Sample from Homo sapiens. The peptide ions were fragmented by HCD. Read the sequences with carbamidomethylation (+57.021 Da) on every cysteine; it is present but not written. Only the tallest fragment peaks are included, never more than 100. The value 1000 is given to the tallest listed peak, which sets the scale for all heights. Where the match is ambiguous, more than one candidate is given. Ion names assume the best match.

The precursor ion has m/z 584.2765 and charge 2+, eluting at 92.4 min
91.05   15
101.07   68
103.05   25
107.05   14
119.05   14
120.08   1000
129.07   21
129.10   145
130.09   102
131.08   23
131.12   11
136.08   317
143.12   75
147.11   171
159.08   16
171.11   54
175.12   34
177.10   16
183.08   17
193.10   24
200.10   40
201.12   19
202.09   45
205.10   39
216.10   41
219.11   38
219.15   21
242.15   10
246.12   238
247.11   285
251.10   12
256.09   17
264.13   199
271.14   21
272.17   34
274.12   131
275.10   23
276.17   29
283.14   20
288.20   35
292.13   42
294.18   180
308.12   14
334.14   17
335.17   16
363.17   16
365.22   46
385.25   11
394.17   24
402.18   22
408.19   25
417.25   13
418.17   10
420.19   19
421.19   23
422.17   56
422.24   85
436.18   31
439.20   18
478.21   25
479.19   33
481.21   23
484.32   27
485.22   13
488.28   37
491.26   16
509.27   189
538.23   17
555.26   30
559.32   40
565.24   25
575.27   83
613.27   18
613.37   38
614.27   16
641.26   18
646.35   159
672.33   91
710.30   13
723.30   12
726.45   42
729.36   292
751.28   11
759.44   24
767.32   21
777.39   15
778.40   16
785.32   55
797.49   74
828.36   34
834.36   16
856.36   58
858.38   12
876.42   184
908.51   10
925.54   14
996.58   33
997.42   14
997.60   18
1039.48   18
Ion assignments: 147.11: y1+ | 294.18: y2+ | 365.22: y3+ | 422.24: y4+ | 509.27: y5+ | 672.33: y6+ | 729.36: y7+ | 876.42: y8+ | 292.13: b2+ | 439.20: b3+ | 129.10: y1-H2O+ | 130.09: y1-NH3+ | 276.17: y2-H2O+ | 491.26: y5-H2O+ | 274.12: b2-H2O+ | 275.10: b2-NH3+ | 421.19: b3-H2O+ | 422.17: b3-NH3+ | 478.21: b4-H2O+ | 479.19: b4-NH3+ | 785.32: b7-H2O+ | 856.36: b8-H2O+ | 101.07: a1+ | 264.13: a2+ | 575.27: precursor-H2O++ | 129.07: internal GA | 177.10: internal FG-CO | 205.10: internal FG | 216.10: internal SGA | 219.11: internal AF | 251.10: internal YS | 308.12: internal GYS | 363.17: internal SGAF | 120.08: imm. F | 136.08: imm. Y
Ranking:
* QYFGYSGAFK	0.99
Modified residues: none
Calculated mass: 1166.5397 Da
Matched intensity: 64%
Measured neutral mass: 1166.538 Da